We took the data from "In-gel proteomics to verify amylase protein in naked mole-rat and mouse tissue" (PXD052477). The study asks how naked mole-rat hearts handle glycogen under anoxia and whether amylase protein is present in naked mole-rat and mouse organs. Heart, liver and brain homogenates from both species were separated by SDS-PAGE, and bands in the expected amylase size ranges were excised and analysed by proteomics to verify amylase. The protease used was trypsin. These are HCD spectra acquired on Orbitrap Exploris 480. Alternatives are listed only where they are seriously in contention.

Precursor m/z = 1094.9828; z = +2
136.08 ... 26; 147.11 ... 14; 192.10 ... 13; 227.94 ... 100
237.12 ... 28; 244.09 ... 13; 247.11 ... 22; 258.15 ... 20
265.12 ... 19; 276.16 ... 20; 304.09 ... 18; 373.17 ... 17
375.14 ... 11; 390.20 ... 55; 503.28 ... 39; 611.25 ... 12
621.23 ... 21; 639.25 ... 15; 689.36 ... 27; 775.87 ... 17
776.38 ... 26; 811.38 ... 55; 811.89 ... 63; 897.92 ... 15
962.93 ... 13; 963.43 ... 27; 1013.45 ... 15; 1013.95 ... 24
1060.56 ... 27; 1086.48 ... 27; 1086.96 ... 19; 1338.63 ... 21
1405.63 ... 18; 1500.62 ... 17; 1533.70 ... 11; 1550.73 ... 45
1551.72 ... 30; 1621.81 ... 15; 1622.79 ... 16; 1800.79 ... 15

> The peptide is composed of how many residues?
Residues: 18.

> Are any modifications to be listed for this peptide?
No, there is none to report.

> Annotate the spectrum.
y1 = 147.11, y2 = 276.16, y3 = 390.20, y4 = 503.28, y5 = 689.36, y8 = 1060.56, y10 = 1338.63, y12 = 1550.73, y12^2+ = 775.87, y13^2+ = 811.38, y16^2+ = 962.93, y17^2+ = 1013.45, b2 = 265.12, b6 = 639.25, b13 = 1500.62, y2-18 = 258.15, y3-17 = 373.17, y12-17 = 1533.70, b2-18 = 247.11, b6-18 = 621.23, a2 = 237.12, parent-17^2+ = 1086.48, NE internal = 244.09, MGD internal = 304.09, MGDA internal = 375.14, Y immonium = 136.08, y12^2+ M+1 = 776.38, y13^2+ M+1 = 811.89, y16^2+ M+1 = 963.43, y17^2+ M+1 = 1013.95

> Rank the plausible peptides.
{"YTMGDAPDYDRSQWLNEK": 0.99}

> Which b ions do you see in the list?
b2, b6 and b13.

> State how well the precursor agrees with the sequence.
The computed m/z is 1094.9838; the error is therefore -1.0 ppm.

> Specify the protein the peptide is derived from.
Glutathione S-transferase (GW7_20138, G5BQX4, Heterocephalus glaber), residues 33 to 50; it is shared, with other genes numbering 3.